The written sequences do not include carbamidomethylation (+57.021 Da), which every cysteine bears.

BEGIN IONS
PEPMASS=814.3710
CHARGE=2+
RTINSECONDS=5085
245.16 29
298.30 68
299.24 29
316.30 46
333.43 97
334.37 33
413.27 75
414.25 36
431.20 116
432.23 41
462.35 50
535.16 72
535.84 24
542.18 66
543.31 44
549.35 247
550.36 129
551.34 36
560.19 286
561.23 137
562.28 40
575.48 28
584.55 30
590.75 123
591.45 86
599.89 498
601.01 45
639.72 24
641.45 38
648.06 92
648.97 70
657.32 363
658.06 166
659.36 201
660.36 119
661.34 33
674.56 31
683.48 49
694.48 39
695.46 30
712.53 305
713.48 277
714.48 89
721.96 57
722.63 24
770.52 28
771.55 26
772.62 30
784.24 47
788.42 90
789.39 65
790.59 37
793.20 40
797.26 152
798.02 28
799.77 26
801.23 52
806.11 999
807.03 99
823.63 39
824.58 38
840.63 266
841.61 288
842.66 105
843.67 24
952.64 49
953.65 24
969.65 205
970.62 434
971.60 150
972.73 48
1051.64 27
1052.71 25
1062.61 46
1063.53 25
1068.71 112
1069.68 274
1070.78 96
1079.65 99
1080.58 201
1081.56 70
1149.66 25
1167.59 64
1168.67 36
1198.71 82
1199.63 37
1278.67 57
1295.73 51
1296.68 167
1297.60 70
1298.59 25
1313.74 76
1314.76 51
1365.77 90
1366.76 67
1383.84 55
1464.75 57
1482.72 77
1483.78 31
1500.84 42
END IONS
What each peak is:
333.43 y3 +SVK
462.35 y4 +E
549.35 y5 +S
712.53 y6 +Y
840.63 y7 +K
969.65 y8 +E
1068.71 y9 +V
431.20 b4
560.19 b5 +E
659.36 b6 +V
788.42 b7 +E
1079.65 b9 +KY
694.48 y6-H2O
823.63 y7-NH3
952.64 y8-NH3
298.30 b3-H2O
413.27 b4-H2O
542.18 b5-H2O
641.45 b6-H2O
770.52 b7-H2O
1062.61 b9-NH3
1149.66 b10-NH3
1278.67 b11-NH3
1365.77 b12-NH3
1464.75 b13-NH3
432.23 b4 13C
561.23 b5 13C
953.65 y8-NH3 13C
1063.53 b9-NH3 13C
1366.76 b12-NH3 13C
Top hit: (+27.99)-GTEDEVEKYSESVK [75%] / GT(+27.99)EDEVEKYSESVK [5%]
The site of the modification is ambiguous.
From protein: Tropomyosin beta chain (TPM2, P07951)
Species: Homo sapiens

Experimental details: The biological material was derived from Homo sapiens. Conditions of this sample: material: carotid atherosclerotic plaque tissue; clinical group: carotid atherosclerosis; method: SDS-PAGE in-gel tryptic digest, label-free LC-MS/MS; fraction: gel band 14. Proteolysis was carried out with trypsin. Note that fragmentation was by CID. The fragment scans are low resolution (about ±0.5 m/z).